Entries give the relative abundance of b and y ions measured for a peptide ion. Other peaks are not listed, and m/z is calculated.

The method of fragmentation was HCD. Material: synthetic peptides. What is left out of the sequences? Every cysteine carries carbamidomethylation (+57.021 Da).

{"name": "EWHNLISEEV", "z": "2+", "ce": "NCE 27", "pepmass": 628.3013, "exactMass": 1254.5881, "masses": [118.086, 247.129, 376.171, 397.203, 440.719, 453.188, 463.203, 505.241, 567.231, 569.762, 576.288, 680.315, 793.399, 880.431, 1009.474, 1138.516], "heights": [334, 286, 47, 23, 31, 135, 141, 76, 160, 82, 28, 724, 999, 203, 471, 435], "ion": ["y1", "y2", "y3", "b6^2", "b7^2", "b3", "y4", "b8^2", "b4", "b9^2", "y5", "b5", "b6", "b7", "b8", "b9"]}

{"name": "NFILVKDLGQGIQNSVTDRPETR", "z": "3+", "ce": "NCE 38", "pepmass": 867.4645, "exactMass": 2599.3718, "masses": [175.119, 262.119, 276.167, 329.685, 375.203, 488.287, 502.262, 658.363, 736.876, 829.416, 885.958, 943.472, 1007.519, 1057.053, 1113.595, 1170.138], "heights": [362, 946, 440, 170, 999, 88, 305, 337, 88, 312, 551, 351, 322, 353, 302, 76], "ion": ["y1", "b2", "y2", "y5^2", "b3", "b4", "y4", "y5", "y13^2", "y15^2", "y16^2", "y17^2", "y18^2", "y19^2", "y20^2", "y21^2"]}

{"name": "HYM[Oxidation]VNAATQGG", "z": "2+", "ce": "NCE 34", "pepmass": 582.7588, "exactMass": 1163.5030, "masses": [133.061, 261.119, 301.130, 331.142, 362.167, 366.660, 402.179, 448.165, 452.703, 545.243, 547.233, 661.276, 732.313, 803.350, 904.398], "heights": [178, 214, 302, 511, 137, 860, 74, 178, 257, 72, 245, 600, 999, 713, 175], "ion": ["y2", "y3", "b2", "b5^2", "y4", "b6^2", "b7^2", "b3", "b8^2", "b10^2", "b4", "b5", "b6", "b7", "b8"]}